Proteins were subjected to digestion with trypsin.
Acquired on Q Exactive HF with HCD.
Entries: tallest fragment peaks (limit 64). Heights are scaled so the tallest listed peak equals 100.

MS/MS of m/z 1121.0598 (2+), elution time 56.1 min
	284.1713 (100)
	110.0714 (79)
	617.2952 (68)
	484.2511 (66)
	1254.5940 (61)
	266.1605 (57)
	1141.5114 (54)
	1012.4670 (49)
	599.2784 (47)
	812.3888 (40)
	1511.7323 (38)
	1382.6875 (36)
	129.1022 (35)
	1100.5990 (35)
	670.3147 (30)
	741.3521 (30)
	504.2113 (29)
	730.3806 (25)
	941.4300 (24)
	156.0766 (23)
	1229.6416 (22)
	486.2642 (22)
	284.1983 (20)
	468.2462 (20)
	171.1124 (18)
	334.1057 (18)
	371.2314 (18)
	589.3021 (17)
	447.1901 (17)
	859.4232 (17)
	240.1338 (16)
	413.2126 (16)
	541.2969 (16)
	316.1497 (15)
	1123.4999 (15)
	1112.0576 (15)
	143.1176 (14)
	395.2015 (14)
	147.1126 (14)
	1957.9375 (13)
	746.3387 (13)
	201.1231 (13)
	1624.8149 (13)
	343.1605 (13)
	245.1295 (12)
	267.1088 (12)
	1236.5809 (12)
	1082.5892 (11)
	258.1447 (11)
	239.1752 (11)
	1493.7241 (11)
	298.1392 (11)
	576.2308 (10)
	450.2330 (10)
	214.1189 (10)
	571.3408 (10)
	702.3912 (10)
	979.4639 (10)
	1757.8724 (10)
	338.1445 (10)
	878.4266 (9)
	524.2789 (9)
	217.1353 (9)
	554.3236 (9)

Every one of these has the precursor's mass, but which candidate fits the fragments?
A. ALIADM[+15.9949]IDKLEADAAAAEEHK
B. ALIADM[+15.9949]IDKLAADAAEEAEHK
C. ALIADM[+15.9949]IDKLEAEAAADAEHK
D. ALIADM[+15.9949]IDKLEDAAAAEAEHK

Choice C (ALIADM[+15.9949]IDKLEAEAAADAEHK). Match counts for b and y ions: 14 for A, 12 for B, 19 for C and 14 for D.

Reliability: 95%
Ions assigned:
imm(H) 110.0714
y1-H2O 129.1022
y1 147.1126
internal-AAA 214.1189
y2-H2O 266.1605
internal-EH 267.1088
y2 284.1713
internal-ADM[+15.9949] 334.1057
internal-AEH 338.1445
internal-AEAA 343.1605
internal-KLE 371.2314
y3-H2O 395.2015
y3 413.2126
internal-IADM[+15.9949] 447.1901
y4 484.2511
y5 599.2784
y6 670.3147
y7 741.3521
y8 812.3888
b8 859.4232
y9 941.4300
b19²⁺ 979.4639
y10 1012.4670
b10-H2O 1082.5892
b10 1100.5990
precursor-H2O²⁺ 1112.0576
y11-H2O 1123.4999
y11 1141.5114
b11 1229.6416
y12-H2O 1236.5809
y12 1254.5940
y13 1382.6875
b16-H2O 1624.8149
b17 1757.8724
b19 1957.9375